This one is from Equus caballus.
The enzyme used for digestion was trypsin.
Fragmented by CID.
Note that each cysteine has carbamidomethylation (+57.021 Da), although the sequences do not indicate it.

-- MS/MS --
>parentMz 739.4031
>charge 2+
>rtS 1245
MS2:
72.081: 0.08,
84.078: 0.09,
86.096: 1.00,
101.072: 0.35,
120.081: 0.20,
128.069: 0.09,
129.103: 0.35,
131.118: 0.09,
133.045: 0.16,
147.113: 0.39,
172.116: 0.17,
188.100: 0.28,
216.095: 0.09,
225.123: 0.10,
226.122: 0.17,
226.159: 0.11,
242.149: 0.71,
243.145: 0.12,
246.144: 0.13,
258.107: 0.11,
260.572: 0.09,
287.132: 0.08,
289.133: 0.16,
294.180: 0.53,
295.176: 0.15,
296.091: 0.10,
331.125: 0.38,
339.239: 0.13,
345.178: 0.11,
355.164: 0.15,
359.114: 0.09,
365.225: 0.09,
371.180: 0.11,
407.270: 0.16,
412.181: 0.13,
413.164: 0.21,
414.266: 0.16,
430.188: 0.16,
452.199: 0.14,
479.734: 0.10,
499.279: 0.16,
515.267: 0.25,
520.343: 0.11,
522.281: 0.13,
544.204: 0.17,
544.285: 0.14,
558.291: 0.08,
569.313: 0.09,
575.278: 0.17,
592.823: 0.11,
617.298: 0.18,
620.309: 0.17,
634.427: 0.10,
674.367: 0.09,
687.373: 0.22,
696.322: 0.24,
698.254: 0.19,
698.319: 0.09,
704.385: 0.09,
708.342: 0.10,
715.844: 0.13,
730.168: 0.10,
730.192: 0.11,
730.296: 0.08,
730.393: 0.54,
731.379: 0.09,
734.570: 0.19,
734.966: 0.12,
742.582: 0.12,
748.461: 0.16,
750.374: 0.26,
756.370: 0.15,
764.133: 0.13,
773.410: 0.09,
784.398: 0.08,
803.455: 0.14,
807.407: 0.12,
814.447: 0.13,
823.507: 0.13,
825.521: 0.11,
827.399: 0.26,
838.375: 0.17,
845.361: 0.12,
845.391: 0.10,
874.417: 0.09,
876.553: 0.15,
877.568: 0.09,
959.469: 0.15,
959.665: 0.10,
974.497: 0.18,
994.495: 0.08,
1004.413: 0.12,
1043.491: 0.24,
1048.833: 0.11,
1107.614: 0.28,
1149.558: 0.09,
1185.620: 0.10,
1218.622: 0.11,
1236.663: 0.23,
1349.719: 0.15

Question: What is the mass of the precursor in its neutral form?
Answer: The m/z less the proton mass (1.00728), all multiplied by 2, is 1476.792 Da.

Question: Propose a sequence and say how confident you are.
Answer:
1. LQEACKDILLFK	99%

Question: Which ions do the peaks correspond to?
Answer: 147.113: y1 | 294.180: y2 | 407.270: y3 | 520.343: y4 | 748.461: y6 | 876.553: y7 | 1107.614: y9 | 1236.663: y10 | 242.149: b2 | 845.391: b7 | 479.734: b8^2 | 592.823: b10^2 | 129.103: y1-H2O | 225.123: b2-NH3 | 730.393: prec-H2O^2 | 86.096: L/I immonium | 101.072: Q immonium | 120.081: F immonium

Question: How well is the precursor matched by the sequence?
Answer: The deviation from the calculated m/z of 739.4078 is -6.3 ppm.

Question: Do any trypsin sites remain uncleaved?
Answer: It contains 1, located after K6.